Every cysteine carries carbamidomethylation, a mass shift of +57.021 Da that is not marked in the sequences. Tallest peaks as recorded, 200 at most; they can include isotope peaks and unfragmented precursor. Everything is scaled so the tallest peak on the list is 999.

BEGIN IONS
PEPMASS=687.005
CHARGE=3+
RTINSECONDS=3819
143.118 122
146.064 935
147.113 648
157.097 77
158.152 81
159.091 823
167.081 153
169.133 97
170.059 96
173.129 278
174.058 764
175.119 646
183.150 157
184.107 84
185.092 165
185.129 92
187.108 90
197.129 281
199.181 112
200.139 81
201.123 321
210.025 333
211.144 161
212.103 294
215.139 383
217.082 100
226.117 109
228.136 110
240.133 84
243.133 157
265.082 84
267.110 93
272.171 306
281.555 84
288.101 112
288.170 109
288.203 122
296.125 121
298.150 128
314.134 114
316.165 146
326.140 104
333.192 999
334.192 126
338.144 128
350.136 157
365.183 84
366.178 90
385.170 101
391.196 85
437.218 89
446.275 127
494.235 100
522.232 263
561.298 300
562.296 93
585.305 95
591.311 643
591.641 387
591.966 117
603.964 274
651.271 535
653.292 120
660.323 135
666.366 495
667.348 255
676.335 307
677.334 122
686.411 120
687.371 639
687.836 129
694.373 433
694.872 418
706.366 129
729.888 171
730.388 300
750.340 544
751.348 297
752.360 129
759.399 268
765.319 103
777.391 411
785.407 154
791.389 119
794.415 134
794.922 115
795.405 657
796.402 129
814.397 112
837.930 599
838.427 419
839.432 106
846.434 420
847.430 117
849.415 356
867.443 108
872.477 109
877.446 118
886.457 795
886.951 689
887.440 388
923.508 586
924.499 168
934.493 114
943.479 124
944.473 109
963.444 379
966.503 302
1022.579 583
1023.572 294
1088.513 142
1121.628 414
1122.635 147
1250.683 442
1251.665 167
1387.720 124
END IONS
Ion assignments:
147.113 → y1 +K
333.192 → y2 +W
446.275 → y3 +L
666.366 → y5 +GY
795.405 → y6 +E
923.508 → y7 +K
1022.579 → y8 +V
1121.628 → y9 +V
1250.683 → y10 +E
694.373 → y11++ +H
729.888 → y12++ +A
794.415 → y13++ +E
837.930 → y14++ +S
886.457 → y15++ +P
591.311 → y15+++
943.479 → y16++ +N
174.058 → b1 +(ac)-M
288.101 → b2 +N
316.165 → y2-NH3
777.391 → y6-H2O
785.407 → y13-H2O++
877.446 → y15-H2O++
146.064 → a1
157.097 → internal-PS-CO
167.081 → internal-PS-H2O
184.107 → internal-NP-CO
185.092 → internal-PS
212.103 → internal-NP
217.082 → internal-SE
267.110 → internal-HE
296.125 → internal-PSE-H2O
314.134 → internal-PSE
338.144 → internal-EAH
350.136 → internal-EGY
366.178 → internal-HEV
385.170 → internal-PSEA
437.218 → internal-AHEV
522.232 → internal-PSEAH
651.271 → internal-PSEAHE
159.091 → immonium W
591.641 → y15+++ 13C
694.872 → y11++ 13C
730.388 → y12++ 13C
794.922 → y13++ 13C
796.402 → y6 13C
838.427 → y14++ 13C
886.951 → y15++ 13C
1122.635 → y9 13C
Possible peptides:
#1 (ac)-MNPSEAHEVVKEGYLWK, probability 99%
PTMs: acetylation on the N-terminus
Calculated monoisotopic mass: 2057.9881 Da
Bond coverage: 15 of 16
Protein match: non-specific serine/threonine protein kinase (DPMN_097458, A0A9D4LBT6)
Location: 1-17
Organism: Dreissena polymorpha

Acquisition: The sample comes from Dreissena polymorpha. Peptides were produced with trypsin as the protease. The instrument used was Q Exactive.